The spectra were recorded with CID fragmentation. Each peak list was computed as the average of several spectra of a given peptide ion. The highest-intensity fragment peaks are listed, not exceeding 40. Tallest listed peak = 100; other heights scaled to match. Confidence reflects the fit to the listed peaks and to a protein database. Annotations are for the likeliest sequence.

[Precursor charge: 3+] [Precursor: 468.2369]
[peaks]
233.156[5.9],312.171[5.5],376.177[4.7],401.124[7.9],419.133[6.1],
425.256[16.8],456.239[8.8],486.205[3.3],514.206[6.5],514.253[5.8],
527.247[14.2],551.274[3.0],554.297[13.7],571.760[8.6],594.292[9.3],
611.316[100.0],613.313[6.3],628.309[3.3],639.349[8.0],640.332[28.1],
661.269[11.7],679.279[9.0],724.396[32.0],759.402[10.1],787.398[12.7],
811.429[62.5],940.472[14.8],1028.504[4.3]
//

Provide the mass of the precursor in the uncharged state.
With 1.00728 as the proton mass, (m/z − 1.00728) × 3 = 1401.689 Da.

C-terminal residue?
Arginine [R].

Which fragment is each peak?
y2 (312.171); y3 (425.256); y4 (554.297); y5 (611.316); y6 (724.396); y7 (811.429); y8 (940.472); y9^2 (514.253); y10^2 (571.760); y11^2 (628.309); b3 (376.177); b6 (679.279); y5-17 (594.292); b6-18 (661.269); a2 (233.156); internal-DSES (419.133)

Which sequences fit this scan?
FLDSESLGELHR
Confidence: secure

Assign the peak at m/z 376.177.
m/z 376.177 is due to b3, that is, the first 3 residues (FLD), charge 1+.

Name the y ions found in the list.
y2, y3, y4, y5, y6, y7, y8, y9, y10 and y11.

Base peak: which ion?
m/z 611.316, ion y5, the last 5 residues (GELHR), charge 1+.

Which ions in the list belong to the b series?
b3 and b6.